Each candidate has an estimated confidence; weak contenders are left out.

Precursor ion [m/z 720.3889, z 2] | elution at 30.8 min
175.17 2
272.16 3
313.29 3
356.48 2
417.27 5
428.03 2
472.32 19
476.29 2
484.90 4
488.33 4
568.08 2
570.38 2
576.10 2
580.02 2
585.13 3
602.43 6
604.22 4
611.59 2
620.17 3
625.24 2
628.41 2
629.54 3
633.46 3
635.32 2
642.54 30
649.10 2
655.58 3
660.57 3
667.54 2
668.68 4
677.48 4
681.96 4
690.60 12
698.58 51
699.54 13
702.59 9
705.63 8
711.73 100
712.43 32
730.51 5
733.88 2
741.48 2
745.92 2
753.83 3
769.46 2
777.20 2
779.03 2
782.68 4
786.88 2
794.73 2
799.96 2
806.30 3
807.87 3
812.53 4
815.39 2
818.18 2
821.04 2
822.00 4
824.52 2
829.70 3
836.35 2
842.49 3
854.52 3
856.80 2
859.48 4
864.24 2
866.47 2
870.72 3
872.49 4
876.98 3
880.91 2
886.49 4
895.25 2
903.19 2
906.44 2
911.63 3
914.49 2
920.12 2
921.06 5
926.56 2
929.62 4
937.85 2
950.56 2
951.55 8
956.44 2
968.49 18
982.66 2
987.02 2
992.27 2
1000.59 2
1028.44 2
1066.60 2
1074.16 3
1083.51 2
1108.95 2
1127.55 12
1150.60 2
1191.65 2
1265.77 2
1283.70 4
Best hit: RRPATSSPDVTPR (0.80); alternatively other (0.20)
Observed mass: 1438.763 Da
Ion assignments: p-H2O^2+ at 711.73, y12^2+ at 642.54, y4 at 472.32, b9 at 968.49, y11 at 1127.55, b9-NH3 at 951.55, y12 at 1283.70, b2 at 313.29, y2 at 272.16, b9-H2O at 950.56, b11-H2O at 1150.60, y1 at 175.17

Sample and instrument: Sample origin: Pogona vitticeps. Digestion of the proteins employed trypsin. Tandem mass spectra were obtained on Orbitrap Fusion Lumos. The fragment scans are low resolution (about ±0.5 m/z).